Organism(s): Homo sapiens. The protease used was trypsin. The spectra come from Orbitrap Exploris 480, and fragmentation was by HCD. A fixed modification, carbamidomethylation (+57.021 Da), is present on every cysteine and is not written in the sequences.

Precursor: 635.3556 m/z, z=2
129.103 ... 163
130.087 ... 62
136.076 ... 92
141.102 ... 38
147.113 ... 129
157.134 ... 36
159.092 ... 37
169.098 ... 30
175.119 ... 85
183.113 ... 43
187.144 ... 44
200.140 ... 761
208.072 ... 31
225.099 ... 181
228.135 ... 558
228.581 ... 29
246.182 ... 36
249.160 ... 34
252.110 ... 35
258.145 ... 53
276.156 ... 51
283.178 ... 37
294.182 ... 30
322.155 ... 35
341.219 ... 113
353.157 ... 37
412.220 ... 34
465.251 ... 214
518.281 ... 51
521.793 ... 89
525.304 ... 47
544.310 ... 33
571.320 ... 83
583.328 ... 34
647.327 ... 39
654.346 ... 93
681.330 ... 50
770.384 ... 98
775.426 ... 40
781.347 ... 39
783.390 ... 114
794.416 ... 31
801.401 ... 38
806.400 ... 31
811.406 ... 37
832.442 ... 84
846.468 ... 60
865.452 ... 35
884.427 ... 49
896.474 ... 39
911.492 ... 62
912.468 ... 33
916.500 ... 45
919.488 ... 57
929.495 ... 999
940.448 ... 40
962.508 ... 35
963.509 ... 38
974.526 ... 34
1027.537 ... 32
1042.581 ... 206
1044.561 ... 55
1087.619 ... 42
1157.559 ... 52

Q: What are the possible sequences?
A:
1) NILPGKELEEK, probability 99%

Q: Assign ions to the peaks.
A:
129.10,y1-H2O
130.09,y1-NH3
147.11,y1
200.14,a2
228.14,b2
258.15,y2-H2O
276.16,y2
283.18,internal PGK
341.22,b3
412.22,internal PGKE
465.25,y8^2+
518.28,y4
521.79,y9^2+
525.30,internal PGKEL
647.33,y5
654.35,internal PGKELE
775.43,y6
832.44,y7
911.49,y8-H2O
912.47,y8-NH3
929.50,y8
1042.58,y9

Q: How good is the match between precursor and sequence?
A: Compared with the calculated m/z (635.3561), the error amounts to -0.8 ppm.

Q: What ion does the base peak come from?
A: m/z 929.495: y8, the last 8 residues (PGKELEEK), charge 1+.